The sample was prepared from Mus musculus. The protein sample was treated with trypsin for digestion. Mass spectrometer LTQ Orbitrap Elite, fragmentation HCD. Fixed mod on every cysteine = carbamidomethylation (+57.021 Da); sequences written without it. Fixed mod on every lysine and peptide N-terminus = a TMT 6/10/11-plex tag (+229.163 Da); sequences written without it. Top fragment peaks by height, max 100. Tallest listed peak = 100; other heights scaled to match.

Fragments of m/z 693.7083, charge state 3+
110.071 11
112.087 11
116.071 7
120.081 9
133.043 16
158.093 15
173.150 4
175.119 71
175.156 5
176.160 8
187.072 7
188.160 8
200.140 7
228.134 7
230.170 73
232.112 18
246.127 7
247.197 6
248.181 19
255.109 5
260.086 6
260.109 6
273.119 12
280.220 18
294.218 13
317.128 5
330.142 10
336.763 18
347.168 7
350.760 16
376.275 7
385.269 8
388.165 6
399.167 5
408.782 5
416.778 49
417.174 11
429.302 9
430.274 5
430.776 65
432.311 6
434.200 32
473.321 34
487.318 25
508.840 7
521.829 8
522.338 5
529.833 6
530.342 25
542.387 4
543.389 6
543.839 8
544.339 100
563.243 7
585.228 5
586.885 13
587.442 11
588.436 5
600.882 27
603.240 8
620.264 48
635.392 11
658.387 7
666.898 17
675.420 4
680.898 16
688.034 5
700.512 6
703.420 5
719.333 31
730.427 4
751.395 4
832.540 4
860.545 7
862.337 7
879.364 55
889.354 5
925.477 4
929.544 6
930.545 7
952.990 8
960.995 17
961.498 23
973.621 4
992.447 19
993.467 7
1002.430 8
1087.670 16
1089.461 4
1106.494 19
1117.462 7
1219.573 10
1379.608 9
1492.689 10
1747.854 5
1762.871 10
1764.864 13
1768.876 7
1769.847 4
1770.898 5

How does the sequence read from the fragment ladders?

The 3+ precursor at m/z 693.7083 corresponds to a neutral mass of 2078.103 Da.

y series | from C-terminus | start H2O + H+ (19.018):
y1 175.119: +156.101 = R
y3 347.168: +172.049 = a gap that may be D + G (this step gives no order)
y4 434.200: +87.032 = S
y5 563.243: +129.043 = E
y6 620.264: +57.021 = G
y7 719.333: +99.069 = V
y8 879.364: +160.031 = C(+57.02)
y9 992.447: +113.083 = L/I
y10 1106.494: +114.047 = N
y11 1219.573: +113.079 = L/I
y12 1379.608: +160.035 = C(+57.02)
y13 1492.689: +113.081 = L/I
Step from the final y ion to the whole peptide (MH+): 586.42 = K(+229.16) with the terminal +229.16

Take a proton (1.007) as the start and read the b series from the N-terminus:
b2 700.512: +699.505 = a gap that may be K(+229.16) + L/I, after taking off the terminal +229.16 (this step gives no order)
b3 860.545: +160.033 = C(+57.02)
b4 973.621: +113.076 = L/I
b5 1087.670: +114.049 = N

Together the steps give KLCLNLCVGES{172.049}R, with each open stretch written as its mass. Mass does not tell L from I, so L stands for either.

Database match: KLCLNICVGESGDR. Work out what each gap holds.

172.049: GD, 172.048 by calculation
The whole peptide comes to 2078.102 Da, against 2078.103 measured.

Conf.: secure, 99%
Peaks accounted for: 544.339: b5 2+; 230.170: intact tag; 175.119: y1; 430.776: b3 2+; 879.364: y8; 620.264: y6; 434.200: y4; 719.333: y7; 600.882: b6 2+; 487.318: b4 2+; 992.447: y9; 1106.494: y10; 350.760: b2 2+; 1087.670: b5; 133.043: Imm-C(cam); 680.898: b7 2+; 158.093: y1-NH3; 294.218: b1 2+; 273.119: y2-NH3; 417.174: y4-NH3; 112.087: Imm-R-NH3; 330.142: y3-NH3; 1492.689: y13; 1219.573: y11; 1379.608: y12; 603.240: y6-NH3; 187.072: int(GE); 228.134: int(LN); 200.140: int(LN-CO); 347.168: y3; 862.337: y8-NH3; 860.545: b3; 563.243: y5; 700.512: b2; 388.165: int(CLN); 260.086: int(SGD); 688.034: precursor-NH3 3+; 317.128: int(CVG); 973.621: b4; 730.427: b8 2+; 1089.461: y10-NH3